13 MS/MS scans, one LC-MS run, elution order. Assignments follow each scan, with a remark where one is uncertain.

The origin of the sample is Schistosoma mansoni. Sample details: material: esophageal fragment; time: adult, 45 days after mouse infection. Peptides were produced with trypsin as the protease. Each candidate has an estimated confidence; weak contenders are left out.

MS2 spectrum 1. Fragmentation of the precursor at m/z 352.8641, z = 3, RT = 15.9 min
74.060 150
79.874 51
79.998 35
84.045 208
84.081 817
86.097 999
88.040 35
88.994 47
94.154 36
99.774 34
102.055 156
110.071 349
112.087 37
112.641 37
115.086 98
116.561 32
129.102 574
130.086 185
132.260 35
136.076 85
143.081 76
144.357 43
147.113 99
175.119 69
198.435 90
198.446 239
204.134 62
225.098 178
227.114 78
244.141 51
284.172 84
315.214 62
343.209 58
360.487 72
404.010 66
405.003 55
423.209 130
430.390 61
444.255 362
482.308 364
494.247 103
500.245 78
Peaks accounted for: 86.097 immonium L/I, 84.081 immonium K-NH3, 129.102 y1-H2O, 444.255 b4, 110.071 immonium H, 84.045 immonium E-H2O, 130.086 y1-NH3, 102.055 immonium E, 74.060 y1++, 147.113 y1, 284.172 y2, 227.114 b2-NH3, 500.245 y4, 315.214 a3, 343.209 b3, 244.141 b2, 112.087 immonium R-NH3
Proposed peptide: SRVTISEHK (99%)
Protein: Epsin 4/enthoprotin, putative (A0A3Q0KN75)
Neutral mass: 1055.570 Da
Residues whose order the peaks leave open: S1-R2, S6-E7

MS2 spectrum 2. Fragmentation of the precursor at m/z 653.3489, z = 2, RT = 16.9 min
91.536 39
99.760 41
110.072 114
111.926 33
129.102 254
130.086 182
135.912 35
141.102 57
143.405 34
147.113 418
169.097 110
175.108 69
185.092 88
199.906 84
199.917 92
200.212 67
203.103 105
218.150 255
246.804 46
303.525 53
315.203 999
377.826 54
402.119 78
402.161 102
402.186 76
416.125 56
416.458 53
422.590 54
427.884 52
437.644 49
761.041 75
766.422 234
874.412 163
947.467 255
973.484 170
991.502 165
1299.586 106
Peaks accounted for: 315.203 y3, 147.113 y1, 218.150 y2, 129.102 y1-H2O, 766.422 y7, 130.086 y1-NH3, 973.484 b9-H2O, 991.502 b9, 874.412 b8-H2O, 110.072 immonium H, 169.097 internal-PA, 203.103 b2, 185.092 b2-H2O, 175.108 a2, 141.102 internal-PA-CO
Proposed peptide: TTLSHHNTVPAK (90%)
Neutral mass: 1304.683 Da
Residues whose order the peaks leave open: L3-H5, H6-V9

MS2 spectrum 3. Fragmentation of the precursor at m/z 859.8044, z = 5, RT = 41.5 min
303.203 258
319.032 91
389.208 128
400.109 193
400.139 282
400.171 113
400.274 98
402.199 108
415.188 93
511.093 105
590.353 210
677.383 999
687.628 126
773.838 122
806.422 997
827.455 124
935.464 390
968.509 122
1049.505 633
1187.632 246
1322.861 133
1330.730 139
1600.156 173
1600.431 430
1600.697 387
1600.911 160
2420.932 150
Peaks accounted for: 677.383 y7, 806.422 y8, 1049.505 y10, 935.464 y9, 303.203 y3, 590.353 y6, 402.199 internal-SSVQ
Proposed peptide: IVSSVQMSPNNSHNNHQAYGTHVNLEATSQNEESSSIGVK (60%) or none of these (40%)
Neutral mass: 4293.986 Da

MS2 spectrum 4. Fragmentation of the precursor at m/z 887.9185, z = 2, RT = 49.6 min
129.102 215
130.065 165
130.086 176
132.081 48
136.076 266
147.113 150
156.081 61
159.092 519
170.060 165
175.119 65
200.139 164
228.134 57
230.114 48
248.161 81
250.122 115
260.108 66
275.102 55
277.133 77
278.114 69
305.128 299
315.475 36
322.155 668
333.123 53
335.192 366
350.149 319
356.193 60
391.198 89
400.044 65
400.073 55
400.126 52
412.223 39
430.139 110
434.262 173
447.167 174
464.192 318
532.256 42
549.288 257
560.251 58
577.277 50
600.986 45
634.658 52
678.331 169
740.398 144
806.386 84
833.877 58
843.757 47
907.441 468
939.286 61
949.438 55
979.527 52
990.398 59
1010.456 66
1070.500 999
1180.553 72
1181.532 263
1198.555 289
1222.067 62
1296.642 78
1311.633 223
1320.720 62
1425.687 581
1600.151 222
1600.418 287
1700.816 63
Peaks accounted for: 1070.500 y9, 322.155 a2, 1425.687 y12, 159.092 immonium W, 907.441 y8, 335.192 y3, 350.149 b2, 464.192 b3, 1198.555 y10, 136.076 immonium Y, 1181.532 y10-NH3, 549.288 y5, 1311.633 y11, 129.102 y1-H2O, 130.086 y1-NH3, 447.167 b3-NH3, 434.262 y4, 678.331 y6, 200.139 internal-NL-CO, 147.113 y1, 391.198 internal-YNL, 806.386 y7, 248.161 y2, 1180.553 y10-H2O, 278.114 internal-YN, 356.193 internal-NLQ, 560.251 b4-NH3, 228.134 internal-NL, 577.277 b4, 230.114 internal-TQ, 532.256 y5-NH3
Proposed peptide: WYNLQYTQEDVSTK (99%)
Protein: Nardilysin (M16 family) (A0A3Q0KQL3)
Neutral mass: 1773.822 Da
Residues whose order the peaks leave open: W1-Y2

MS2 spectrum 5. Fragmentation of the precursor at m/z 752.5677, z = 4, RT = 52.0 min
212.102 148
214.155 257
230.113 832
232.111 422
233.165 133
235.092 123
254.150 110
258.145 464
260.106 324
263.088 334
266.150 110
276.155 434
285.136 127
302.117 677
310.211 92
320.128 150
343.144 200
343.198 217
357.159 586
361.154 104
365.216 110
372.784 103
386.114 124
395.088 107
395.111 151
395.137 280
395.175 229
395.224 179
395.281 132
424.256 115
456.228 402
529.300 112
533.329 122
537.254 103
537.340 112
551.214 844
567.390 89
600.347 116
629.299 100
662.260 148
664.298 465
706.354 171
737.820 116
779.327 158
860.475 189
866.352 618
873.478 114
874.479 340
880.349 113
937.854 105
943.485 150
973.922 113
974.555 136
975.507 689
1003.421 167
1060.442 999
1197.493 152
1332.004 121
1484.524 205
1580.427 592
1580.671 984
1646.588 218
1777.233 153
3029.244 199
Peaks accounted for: 1060.442 y9, 551.214 y4, 302.117 b3-H2O, 866.352 y7, 357.159 internal-PVC[+57.0215], 664.298 y5, 258.145 y2-H2O, 276.155 y2, 456.228 internal-PVC[+57.0215]V, 1646.588 y13, 343.198 internal-TQL, 343.144 internal-MTQ-H2O, 1003.421 y8, 779.327 y6, 1197.493 y10, 320.128 b3, 662.260 b6-H2O, 880.349 y14++, 361.154 internal-MTQ, 310.211 internal-LPV
Proposed peptide: STMMTQLPVC[+57.0215]VLC[+57.0215]EC[+57.0215]HGHSDIC[+57.0215]DEK (90%)
Protein: Laminin subunit alpha-1 (A0A5K4FDV5)
Neutral mass: 3006.242 Da
Residues whose order the peaks leave open: S1-M3, M4-V11, C13-C15, C22-D23, E24-K25

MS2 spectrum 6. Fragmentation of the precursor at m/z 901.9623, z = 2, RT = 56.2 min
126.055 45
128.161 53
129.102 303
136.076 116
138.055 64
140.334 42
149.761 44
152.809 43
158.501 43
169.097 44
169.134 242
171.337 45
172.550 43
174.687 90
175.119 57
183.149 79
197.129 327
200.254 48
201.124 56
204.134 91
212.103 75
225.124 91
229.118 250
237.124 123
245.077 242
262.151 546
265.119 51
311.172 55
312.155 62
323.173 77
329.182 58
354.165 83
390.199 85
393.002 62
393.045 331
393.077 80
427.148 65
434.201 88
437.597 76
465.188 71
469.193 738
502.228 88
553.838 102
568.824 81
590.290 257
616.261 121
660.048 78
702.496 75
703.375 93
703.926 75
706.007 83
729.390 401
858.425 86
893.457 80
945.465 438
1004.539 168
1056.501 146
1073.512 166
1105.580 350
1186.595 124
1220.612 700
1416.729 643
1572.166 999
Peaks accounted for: 1220.612 y12, 1416.729 y14, 262.151 y2, 1105.580 y11, 590.290 y6, 229.118 b2, 1004.539 y10, 703.375 y7, 434.201 y4, 312.155 internal-PVD, 175.119 y1, 201.124 a2
Proposed peptide: LDGTPVDTTSLIGVGDSR (99%)
Neutral mass: 1801.910 Da
Residues whose order the peaks leave open: L1-D2, G3-T4, P5-V6, T9-L11, G13-V14, G15-D16

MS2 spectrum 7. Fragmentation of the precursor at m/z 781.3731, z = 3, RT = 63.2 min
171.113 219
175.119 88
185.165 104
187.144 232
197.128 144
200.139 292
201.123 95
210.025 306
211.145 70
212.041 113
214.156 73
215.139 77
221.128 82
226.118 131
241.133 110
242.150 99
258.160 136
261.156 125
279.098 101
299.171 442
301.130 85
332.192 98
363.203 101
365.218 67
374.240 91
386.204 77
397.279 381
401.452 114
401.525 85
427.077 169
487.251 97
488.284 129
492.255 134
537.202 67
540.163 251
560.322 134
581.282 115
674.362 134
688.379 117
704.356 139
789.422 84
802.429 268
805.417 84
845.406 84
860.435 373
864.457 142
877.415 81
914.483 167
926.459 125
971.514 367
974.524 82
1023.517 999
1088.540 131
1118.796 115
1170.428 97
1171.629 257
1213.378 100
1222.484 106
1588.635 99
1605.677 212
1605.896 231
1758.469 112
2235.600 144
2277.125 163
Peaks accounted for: 860.435 y6, 200.139 b2, 674.362 y5, 560.322 y4, 363.203 b3, 374.240 y3
Proposed peptide: AKYDIDKMC[+57.0215]EDLWNWQVK (90%)
Protein: UDP-glucose 4-epimerase (G4VEM1)
Neutral mass: 2341.097 Da
Residues whose order the peaks leave open: A1-K2, D4-L12, Q16-K18
Likely interfering peptide: GIQISGSPFHFTVGPITDGVANK (3+), giving 171.113 b2, 261.156 y2, 299.171 b3, 332.192 y3, 488.284 y5, 704.356 y7, 971.514 y10, 1171.629 y12

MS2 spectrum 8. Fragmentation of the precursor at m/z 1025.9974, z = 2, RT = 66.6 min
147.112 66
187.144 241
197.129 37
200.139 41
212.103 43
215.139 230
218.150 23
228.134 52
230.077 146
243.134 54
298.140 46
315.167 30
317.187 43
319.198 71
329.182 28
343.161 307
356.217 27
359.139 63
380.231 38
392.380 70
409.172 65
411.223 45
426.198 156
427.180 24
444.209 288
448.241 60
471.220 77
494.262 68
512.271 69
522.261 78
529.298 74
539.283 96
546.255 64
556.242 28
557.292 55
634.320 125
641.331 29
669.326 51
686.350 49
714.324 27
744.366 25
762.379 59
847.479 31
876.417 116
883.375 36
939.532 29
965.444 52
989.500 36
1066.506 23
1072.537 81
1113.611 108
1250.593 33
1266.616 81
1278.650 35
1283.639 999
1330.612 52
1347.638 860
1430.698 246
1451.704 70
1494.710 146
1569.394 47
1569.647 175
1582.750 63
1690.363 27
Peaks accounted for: 1283.639 y11-CH4SO, 1347.638 y11, 343.161 internal-LND, 444.209 b4, 1430.698 y12-CH4SO, 187.144 a2, 215.139 b2, 426.198 b4-H2O, 230.077 internal-ND, 1494.710 y12, 634.320 y5, 876.417 y7, 539.283 b5-H2O, 1072.537 y9-CH4SO, 529.298 a5, 319.198 y3, 147.112 y1, 359.139 internal-PNM[+15.9949], 448.241 y4, 762.379 y6, 557.292 b5, 1330.612 y11-NH3, 228.134 internal-LN, 686.350 b6-H2O, 212.103 internal-PN, 200.139 y2-H2O, 197.129 b2-H2O, 989.500 y8, 1250.593 y10, 329.182 b3, 714.324 internal-PNM[+15.9949]LNQ, 744.366 y6-H2O, 427.180 b4-NH3, 218.150 y2
Proposed peptide: TLNDLFPNM[+15.9949]LNQWETAK (99%)
Protein: Transcription factor BTF3 (G4VLL3)
Neutral mass: 2049.980 Da
Residues whose order the peaks leave open: T1-L2, N8-M9

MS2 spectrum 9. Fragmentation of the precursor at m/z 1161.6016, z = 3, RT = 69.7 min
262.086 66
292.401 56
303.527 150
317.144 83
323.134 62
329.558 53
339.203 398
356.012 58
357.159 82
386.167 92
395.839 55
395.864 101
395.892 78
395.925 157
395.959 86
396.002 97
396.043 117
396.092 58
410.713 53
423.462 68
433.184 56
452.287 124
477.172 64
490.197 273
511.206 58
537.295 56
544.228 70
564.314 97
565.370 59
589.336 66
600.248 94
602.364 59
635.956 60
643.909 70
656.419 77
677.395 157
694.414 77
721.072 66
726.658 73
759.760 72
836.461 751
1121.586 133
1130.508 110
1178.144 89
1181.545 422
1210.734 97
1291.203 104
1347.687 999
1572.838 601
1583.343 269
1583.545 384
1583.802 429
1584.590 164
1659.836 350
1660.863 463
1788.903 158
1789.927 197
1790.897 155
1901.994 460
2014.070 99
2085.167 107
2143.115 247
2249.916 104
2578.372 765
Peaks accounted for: 1347.687 y13, 2578.372 y24, 836.461 y8, 1572.838 y15, 1901.994 y18, 339.203 internal-QPL, 490.197 internal-C[+57.0215]TLD, 2143.115 y20, 1788.903 y17, 677.395 internal-PQPLQI, 1121.586 y11, 452.287 internal-PLQI, 1130.508 b10, 564.314 internal-PQPLQ, 317.144 internal-TSQ, 694.414 internal-PLQIIE, 477.172 internal-TSQC[+57.0215], 565.370 internal-PLQII, 602.364 y6
Proposed peptide: VTSQC[+57.0215]TLDPQPLQIIESPKPEIGDSFGIGLSR (90%)
Neutral mass: 3481.783 Da
Residues whose order the peaks leave open: V1-D8, P9-Q10, P11-L12, Q13-I14, E16-S17, P18-K19, P20-E21, I22-D24, S25-F26, G27-R32

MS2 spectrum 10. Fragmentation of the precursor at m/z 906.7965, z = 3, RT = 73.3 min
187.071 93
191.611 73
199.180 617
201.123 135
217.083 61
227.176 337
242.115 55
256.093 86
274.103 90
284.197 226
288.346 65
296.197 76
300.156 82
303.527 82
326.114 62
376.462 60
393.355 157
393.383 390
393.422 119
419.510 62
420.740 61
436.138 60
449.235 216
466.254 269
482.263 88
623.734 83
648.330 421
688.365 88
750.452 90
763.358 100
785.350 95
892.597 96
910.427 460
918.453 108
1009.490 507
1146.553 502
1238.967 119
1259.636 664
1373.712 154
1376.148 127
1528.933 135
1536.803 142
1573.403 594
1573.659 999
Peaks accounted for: 1259.636 y11, 199.180 a2, 1009.490 y9, 1146.553 y10, 910.427 y8, 648.330 y6, 227.176 b2, 284.197 b3, 449.235 y4, 201.123 internal-SL, 763.358 y7, 187.071 internal-GE, 274.103 internal-GES, 688.365 internal-PSNYII, 482.263 b5-H2O, 256.093 internal-GES-H2O, 300.156 internal-LGE, 217.083 internal-ES
Proposed peptide: LLGESLANSPSNYIIHVFDAQSNTK (90%)
Protein: Alanine--tRNA ligase (G4VNT2)
Neutral mass: 2717.368 Da
Residues whose order the peaks leave open: E4-I14, A20-Q21, S22-K25

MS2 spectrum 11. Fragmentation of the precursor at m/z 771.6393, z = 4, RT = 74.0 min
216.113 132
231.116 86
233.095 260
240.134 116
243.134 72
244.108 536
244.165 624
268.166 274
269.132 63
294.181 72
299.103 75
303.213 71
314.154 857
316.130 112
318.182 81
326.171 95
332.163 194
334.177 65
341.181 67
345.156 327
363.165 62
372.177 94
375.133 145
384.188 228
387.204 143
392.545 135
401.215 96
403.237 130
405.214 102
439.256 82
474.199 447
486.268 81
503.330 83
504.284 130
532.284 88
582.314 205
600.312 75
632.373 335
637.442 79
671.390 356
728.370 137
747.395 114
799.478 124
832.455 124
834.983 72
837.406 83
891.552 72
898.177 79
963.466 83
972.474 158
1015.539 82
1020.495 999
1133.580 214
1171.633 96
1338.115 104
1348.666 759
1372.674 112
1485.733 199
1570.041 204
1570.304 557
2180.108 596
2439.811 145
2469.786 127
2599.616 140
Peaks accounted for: 1020.495 y9, 314.154 b3-H2O, 1348.666 y12, 2180.108 y19, 474.199 internal-TGWE, 632.373 y5, 345.156 internal-TGW, 1133.580 y10, 582.314 internal-PILEE, 1485.733 b13, 332.163 b3, 504.284 a5, 747.395 y6, 372.177 internal-LEE, 532.284 b5, 503.330 y4, 963.466 y8, 486.268 internal-ESLR, 303.213 y2
Proposed peptide: VTMVTGWEPILEELHSQLGSEDESLRK (90%)
Protein: Putative macroglobulin/complement (A0A3Q0KJ08)
Neutral mass: 3082.528 Da
Residues whose order the peaks leave open: V1-M3, V4-T5, G6-E8, P9-E13, L14-H15, S16-Q17, S20-E21, S24-L25, R26-K27

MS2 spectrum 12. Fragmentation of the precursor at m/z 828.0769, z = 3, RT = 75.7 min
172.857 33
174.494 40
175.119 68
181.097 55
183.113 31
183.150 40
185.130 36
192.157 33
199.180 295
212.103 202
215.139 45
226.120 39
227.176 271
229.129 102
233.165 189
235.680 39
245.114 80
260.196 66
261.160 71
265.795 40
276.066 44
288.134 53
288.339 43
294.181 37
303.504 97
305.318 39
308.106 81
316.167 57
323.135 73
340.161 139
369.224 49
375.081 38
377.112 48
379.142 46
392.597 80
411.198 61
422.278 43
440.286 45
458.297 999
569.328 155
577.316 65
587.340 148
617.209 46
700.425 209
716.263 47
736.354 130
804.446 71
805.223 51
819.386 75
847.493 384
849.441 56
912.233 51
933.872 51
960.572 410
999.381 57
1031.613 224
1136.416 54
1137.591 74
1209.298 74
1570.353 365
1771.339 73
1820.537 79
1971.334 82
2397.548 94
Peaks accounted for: 458.297 y4, 960.572 y8, 847.493 y7, 199.180 a2, 227.176 b2, 1031.613 y9, 700.425 y6, 212.103 internal-PN, 233.165 internal-LF-CO, 569.328 y5-H2O, 587.340 y5, 340.161 internal-PNQ, 736.354 b6, 308.106 internal-FC[+57.0215], 819.386 b7-H2O, 261.160 internal-LF, 260.196 y2, 411.198 internal-PNQA, 377.112 internal-TC[+57.0215]D, 379.142 internal-FC[+57.0215]A, 440.286 y4-H2O, 215.139 internal-TI, 276.066 internal-C[+57.0215]D, 185.130 internal-AL
Proposed peptide: LLFC[+57.0215]AMTC[+57.0215]DPNQALFIEPTIK (90%)
Protein: Niemann-pick C1 (NPC1) (A0A3Q0KEP8)
Neutral mass: 2481.209 Da
Residues whose order the peaks leave open: F3-M6, T7-Q12, P18-T19, I20-K21

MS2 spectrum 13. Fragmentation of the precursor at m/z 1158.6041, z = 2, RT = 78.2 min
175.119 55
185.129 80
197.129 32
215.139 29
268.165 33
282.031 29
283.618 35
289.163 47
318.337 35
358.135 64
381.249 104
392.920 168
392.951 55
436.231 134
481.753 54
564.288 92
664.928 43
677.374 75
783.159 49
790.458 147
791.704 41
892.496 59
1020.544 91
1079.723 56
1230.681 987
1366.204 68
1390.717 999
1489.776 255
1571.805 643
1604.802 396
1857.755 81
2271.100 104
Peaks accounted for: 1390.717 y11, 1230.681 y10, 1604.802 y13, 1489.776 y12, 790.458 y6, 436.231 y3, 381.249 b4-H2O, 564.288 y4, 1020.544 y8, 185.129 b2, 677.374 y5, 358.135 internal-NQD, 175.119 y1, 289.163 y2, 197.129 internal-LT-H2O, 215.139 internal-LT
Proposed peptide: AILTANQDVC[+57.0215]PLTELLQFNR (99%)
Protein: HTH La-type RNA-binding domain-containing protein (A0A3Q0KII0)
Neutral mass: 2315.194 Da
Residues whose order the peaks leave open: A1-I2, L3-Q7, P11-L12, T13-E14